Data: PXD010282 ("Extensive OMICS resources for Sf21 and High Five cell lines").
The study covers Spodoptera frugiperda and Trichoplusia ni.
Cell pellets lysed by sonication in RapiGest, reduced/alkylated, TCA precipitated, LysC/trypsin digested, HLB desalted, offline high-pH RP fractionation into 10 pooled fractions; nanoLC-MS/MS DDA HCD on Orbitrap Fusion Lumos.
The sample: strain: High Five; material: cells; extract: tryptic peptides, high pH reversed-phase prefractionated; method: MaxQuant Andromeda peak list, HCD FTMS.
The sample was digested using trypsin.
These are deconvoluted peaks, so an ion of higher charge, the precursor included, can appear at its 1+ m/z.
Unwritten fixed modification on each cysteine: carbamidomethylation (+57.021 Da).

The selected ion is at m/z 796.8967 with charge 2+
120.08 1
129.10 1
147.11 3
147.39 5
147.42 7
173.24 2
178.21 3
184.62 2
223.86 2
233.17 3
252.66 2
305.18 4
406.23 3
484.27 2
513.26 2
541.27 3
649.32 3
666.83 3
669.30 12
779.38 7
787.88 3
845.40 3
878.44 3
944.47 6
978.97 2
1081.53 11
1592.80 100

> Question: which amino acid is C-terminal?
Lysine, symbol K.

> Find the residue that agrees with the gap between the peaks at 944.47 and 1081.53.
The gap amounts to 137.06; the matching residue is histidine (H) at residue mass 137.06.

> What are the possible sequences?
FLNHHVEYFTGTK 99%

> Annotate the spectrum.
147.11: y1, 305.18: y3, 406.23: y4, 845.40: y7, 944.47: y8, 1081.53: y9, 541.27: y9++, 666.83: y11++, 649.32: b5, 129.10: y1-H2O, 233.17: a2, 787.88: precursor-H2O++, 120.08: immonium F

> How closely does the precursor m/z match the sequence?
m/z (calc) = 796.8964; error = +0.3 ppm.

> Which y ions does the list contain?
y1, y3, y4, y7, y8, y9 and y11.

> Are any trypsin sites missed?
No.